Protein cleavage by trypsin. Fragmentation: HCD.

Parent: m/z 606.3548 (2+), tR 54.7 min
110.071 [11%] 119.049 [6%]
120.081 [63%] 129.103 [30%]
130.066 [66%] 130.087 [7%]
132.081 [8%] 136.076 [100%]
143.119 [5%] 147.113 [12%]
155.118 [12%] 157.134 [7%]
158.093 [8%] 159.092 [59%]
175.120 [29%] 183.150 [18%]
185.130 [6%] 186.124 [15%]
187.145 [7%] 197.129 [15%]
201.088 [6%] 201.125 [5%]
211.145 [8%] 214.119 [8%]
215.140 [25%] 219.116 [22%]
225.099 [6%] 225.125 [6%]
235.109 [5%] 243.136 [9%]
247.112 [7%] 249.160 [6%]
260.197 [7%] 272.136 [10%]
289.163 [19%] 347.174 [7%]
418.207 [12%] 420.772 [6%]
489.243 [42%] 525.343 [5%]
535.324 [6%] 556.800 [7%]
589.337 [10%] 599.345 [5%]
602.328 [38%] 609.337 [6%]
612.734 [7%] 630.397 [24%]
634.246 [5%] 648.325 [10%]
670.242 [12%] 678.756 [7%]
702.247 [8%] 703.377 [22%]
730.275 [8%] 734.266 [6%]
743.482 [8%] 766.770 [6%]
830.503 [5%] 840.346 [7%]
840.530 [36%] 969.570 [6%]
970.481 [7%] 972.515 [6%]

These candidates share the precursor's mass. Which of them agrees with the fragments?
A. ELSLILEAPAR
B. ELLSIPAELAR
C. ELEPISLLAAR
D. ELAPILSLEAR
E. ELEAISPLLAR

Option C: ELEPISLLAAR. b and y ions matched: 3 for A, 3 for B, 7 for C, 3 for D and 5 for E.

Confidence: very strong, 99%
Assignments:
158.093: y1-NH3
175.120: y1
215.140: a2
225.125: b2-H2O
243.136: b2
420.772: y8^2
630.397: y6
743.482: y7
840.530: y8
969.570: y9